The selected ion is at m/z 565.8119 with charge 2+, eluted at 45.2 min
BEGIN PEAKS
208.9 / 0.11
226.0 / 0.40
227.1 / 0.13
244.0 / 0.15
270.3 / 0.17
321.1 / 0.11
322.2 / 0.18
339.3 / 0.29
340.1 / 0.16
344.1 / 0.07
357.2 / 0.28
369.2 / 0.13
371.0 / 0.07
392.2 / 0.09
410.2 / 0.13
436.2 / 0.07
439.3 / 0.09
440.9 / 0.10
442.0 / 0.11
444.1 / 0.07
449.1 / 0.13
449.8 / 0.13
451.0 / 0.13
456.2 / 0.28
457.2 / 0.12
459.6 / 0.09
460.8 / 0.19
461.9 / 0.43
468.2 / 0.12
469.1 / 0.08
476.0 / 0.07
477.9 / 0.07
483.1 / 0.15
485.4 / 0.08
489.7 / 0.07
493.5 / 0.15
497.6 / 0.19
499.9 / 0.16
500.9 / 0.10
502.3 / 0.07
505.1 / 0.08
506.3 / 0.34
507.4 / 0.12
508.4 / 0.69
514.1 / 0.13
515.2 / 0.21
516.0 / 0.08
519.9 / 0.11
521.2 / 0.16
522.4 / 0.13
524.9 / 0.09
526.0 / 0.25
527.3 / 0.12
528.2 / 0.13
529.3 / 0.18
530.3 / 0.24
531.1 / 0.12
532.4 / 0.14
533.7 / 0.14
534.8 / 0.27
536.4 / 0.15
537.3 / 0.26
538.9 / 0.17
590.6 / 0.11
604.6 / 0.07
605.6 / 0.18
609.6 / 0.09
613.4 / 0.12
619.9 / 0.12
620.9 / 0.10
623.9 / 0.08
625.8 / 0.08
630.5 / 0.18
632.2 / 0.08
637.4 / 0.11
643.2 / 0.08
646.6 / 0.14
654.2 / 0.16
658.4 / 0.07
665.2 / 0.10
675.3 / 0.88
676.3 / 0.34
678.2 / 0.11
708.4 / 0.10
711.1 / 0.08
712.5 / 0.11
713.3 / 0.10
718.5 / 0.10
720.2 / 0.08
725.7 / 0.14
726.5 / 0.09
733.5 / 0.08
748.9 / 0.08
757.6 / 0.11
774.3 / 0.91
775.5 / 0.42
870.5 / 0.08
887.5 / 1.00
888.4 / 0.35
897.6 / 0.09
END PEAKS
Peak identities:
675.3 → y6
774.3 → y7 +V
887.5 → y8 +L
444.1 → y8(2+)
508.4 → y9(2+) +K
357.2 → b3 +DKL
456.2 → b4 +V
506.3 → b9(2+)
658.4 → y6-17
708.4 → b6-17
676.3 → y6 iso1
888.4 → y8 iso1
Possible identities:
1) DKLVLRGDNT - 99%
PTMs: none | Formula: C47H83N15O17 | Mass error: +0.1 ppm | Bonds covered: 5 of 9 | Source protein: Pentafunctional AROM polypeptide (aro1, Q9P7R0) | Species: Schizosaccharomyces pombe | Observed mass: 1129.609 Da

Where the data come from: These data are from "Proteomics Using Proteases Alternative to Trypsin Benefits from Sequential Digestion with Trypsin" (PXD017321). The analysed material came from Schizosaccharomyces pombe OY26. Experimental condition: strain: oy26; material: whole cell lysate; extract: in-gel digest with AspN. Protease: Asp-N. These are CID spectra acquired on LTQ Orbitrap Elite. Fragment tolerance: 0.5 m/z.